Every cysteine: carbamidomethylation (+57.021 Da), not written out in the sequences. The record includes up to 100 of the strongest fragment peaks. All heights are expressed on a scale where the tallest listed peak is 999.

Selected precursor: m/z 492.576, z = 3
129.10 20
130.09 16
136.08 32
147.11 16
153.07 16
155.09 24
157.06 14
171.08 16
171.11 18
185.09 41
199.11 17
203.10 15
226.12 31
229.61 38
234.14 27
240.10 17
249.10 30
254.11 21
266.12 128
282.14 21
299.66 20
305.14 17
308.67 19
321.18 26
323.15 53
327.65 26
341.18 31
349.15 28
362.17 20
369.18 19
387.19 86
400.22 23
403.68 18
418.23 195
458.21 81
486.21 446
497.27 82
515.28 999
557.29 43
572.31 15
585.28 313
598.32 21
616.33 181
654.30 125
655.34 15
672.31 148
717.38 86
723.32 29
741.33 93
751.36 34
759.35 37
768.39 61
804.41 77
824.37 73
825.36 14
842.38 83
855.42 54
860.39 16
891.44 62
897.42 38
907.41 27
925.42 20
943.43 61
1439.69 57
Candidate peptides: {"HQGYVSSTTPPSSK": "99%"}
Mods: none | Molecular formula: C63H98N18O23 | Explained intensity: 85% | Cleavages seen: 12 of 13 | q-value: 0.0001
Matched peaks:
- y1-H2O, 129.10
- y1-NH3, 130.09
- imm Y, 136.08
- y1, 147.11
- internal-TP-CO, 171.11
- internal-PS, 185.09
- internal-TP, 199.11
- internal-TT, 203.10
- y2, 234.14
- b2-NH3, 249.10
- b2, 266.12
- internal-PPS, 282.14
- y6-H2O++, 299.66
- b3-H2O, 305.14
- y6++, 308.67
- y3, 321.18
- b3, 323.15
- b6-H2O++, 327.65
- internal-QGY, 349.15
- internal-PPSS, 369.18
- internal-STTP, 387.19
- y4-H2O, 400.22
- y4, 418.23
- a4, 458.21
- b4, 486.21
- y5-H2O, 497.27
- y5, 515.28
- a5, 557.29
- b5, 585.28
- y6-H2O, 598.32
- y6, 616.33
- b6-H2O, 654.30
- b6, 672.31
- y7, 717.38
- b7-H2O, 741.33
- b7, 759.35
- y8, 804.41
- b8-H2O, 842.38
- b8, 860.39
- y9, 891.44
- b9-H2O, 943.43

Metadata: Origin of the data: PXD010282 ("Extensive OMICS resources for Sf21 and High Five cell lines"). The study's record names Spodoptera frugiperda and Trichoplusia ni. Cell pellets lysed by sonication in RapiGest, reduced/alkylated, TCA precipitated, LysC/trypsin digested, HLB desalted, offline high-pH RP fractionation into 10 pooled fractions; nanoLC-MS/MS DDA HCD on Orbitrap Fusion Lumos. Sample details: strain: High Five; material: cells; extract: tryptic peptides, high pH reversed-phase prefractionated; method: MaxQuant Andromeda peak list, HCD FTMS. The proteins had been digested by trypsin. Fragment peaks have been charge-reduced to 1+ wherever their charge could be determined.